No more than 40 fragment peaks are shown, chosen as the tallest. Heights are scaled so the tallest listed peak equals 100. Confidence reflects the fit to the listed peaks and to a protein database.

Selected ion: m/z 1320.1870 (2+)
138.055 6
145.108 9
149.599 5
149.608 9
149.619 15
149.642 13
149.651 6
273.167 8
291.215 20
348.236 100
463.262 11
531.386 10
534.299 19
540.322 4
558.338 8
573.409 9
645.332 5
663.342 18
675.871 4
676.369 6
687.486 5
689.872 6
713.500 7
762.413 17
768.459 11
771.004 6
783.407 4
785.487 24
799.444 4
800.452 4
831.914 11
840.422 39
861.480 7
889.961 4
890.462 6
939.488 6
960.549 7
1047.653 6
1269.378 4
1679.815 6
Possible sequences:
1. (+144.10)-K(+144.10)RPDFSSSGQWDVVVEADGK(+144.10)	99%
Error: -4.6 ppm
Share of listed intensity explained: 71%
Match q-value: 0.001
Protein: Flavin-containing monooxygenase (Gm4846, B2RWH8)
Location: 116-135
Taxon: Mus musculus
Observed mass: 2638.359 Da
Residues whose order the peaks leave open: K1-R2, P3-D4, F5-Q10, W11-D12
Interpreted peaks: cleaved tag = 145.108, y1 = 291.215, y2 = 348.236, y3 = 463.262, y4 = 534.299, b2 = 573.409, y5-H2O = 645.332, y5 = 663.342, b10^2 = 689.872, y6 = 762.413, b4-NH3 = 768.459, b4 = 785.487, b12-NH3^2 = 831.914, b12^2 = 840.422, y7 = 861.480, b13^2 = 889.961, b13^2 M+1 = 890.462, b14^2 = 939.488, y8 = 960.549, b12 = 1679.815

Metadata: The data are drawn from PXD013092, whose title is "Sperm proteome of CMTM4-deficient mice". The specimen is from Mus musculus. The sample: material: sperm; itraq mix: Cmtm4 knockout and wild type. Digestion was done with trypsin. The experiment used Q Exactive as its mass spectrometer.